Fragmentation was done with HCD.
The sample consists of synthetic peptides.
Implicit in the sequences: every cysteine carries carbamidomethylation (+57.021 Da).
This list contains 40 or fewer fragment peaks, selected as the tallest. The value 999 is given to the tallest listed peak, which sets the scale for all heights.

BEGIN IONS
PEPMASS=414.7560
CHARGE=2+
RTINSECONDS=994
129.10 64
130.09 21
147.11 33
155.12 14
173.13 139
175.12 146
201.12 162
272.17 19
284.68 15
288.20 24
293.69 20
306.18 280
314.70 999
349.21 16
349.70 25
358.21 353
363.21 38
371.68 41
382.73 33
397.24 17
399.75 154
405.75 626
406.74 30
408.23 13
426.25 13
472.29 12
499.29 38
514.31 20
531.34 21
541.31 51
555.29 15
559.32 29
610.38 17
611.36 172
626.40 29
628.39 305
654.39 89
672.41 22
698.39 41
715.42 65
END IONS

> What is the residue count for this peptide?
7 amino acid residues.

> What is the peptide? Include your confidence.
LSPSRIR, probability 0.98

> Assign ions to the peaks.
{"y5++": 314.70, "parent-H2O++": 405.75, "y6++": 358.21, "y5": 628.39, "y5-NH3++": 306.18, "y5-NH3": 611.36, "b2": 201.12, "y1": 175.12, "a2": 173.13, "b6": 654.39, "y6": 715.42, "b5": 541.31, "y6-NH3": 698.39, "a6": 626.40, "y6-NH3++": 349.70, "y2": 288.20, "y4": 531.34, "y4-NH3": 514.31, "y5-H2O": 610.38, "y6-H2O++": 349.21}

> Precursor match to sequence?
Theoretical m/z = 414.7561, thus error = -0.3 ppm.

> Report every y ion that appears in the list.
y1, y2, y4, y5 and y6.

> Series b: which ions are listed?
b2, b5 and b6.

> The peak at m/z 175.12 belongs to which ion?
Identity of m/z 175.12: y1 - the last residue (R), charge 1+.